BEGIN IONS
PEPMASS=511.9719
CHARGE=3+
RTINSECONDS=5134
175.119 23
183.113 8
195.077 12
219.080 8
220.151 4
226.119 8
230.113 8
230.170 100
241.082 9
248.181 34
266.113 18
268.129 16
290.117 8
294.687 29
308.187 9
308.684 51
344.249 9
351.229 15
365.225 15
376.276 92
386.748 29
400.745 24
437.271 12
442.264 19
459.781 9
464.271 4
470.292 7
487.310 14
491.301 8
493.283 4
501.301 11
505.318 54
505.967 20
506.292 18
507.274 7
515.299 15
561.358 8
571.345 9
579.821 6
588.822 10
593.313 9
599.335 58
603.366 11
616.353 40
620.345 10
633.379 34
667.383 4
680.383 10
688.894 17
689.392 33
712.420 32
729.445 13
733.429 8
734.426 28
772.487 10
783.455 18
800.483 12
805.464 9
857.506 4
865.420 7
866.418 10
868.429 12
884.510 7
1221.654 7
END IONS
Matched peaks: 230.170 (intact tag), 376.276 (y1), 599.335 (b3-NH3), 505.318 (y2), 308.684 (b3^2), 616.353 (b3), 633.379 (y3), 712.420 (b4-NH3), 734.426 (y4), 400.745 (b5^2), 505.967 (precursor-H2O^3), 442.264 (b6-H2O^2), 783.455 (b5-NH3), 506.292 (precursor-NH3^3), 365.225 (b4^2), 515.299 (b7^2), 487.310 (y2-H2O), 729.445 (b4), 800.483 (b5), 772.487 (a5), 805.464 (y5), 308.187 (y3-H2O^2), 459.781 (y6^2), 230.113 (internal TQ), 884.510 (b6-NH3), 470.292 (b2-NH3), 579.821 (b8^2)
Best hit: [TMT6plex]-RTELATQEK[TMT6plex]
Confidence: 99%
Lower-ranked matches: -
Modifications: a TMT 6/10/11-plex tag on the N-terminus and a TMT 6/10/11-plex tag on K9
Formula: C60[13C]8H118N16[15N]2O21
Calculated mass: 1532.8928 Da
Mass error: +0.7 ppm
Backbone bonds with an ion: 6 of 8
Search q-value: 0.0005
Protein match: Plectin (PLEC, Q15149)
Position in protein: 2556-2564
Organism: Homo sapiens
Measured neutral mass: 1532.894 Da
Cleavage: one end was not made by the enzyme
Residues the ladder does not order: R1-E3

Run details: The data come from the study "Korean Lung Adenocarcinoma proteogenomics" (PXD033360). Sample origin: Homo sapiens. The sample: material: lung tissue; clinical group: never-smoker lung adenocarcinoma without EGFR or ALK alteration; extract: tryptic peptides, high-pH reversed-phase fraction, global proteome; fraction: 9. The proteins were cleaved with trypsin. Acquisition details: instrument Q Exactive, fragmentation HCD.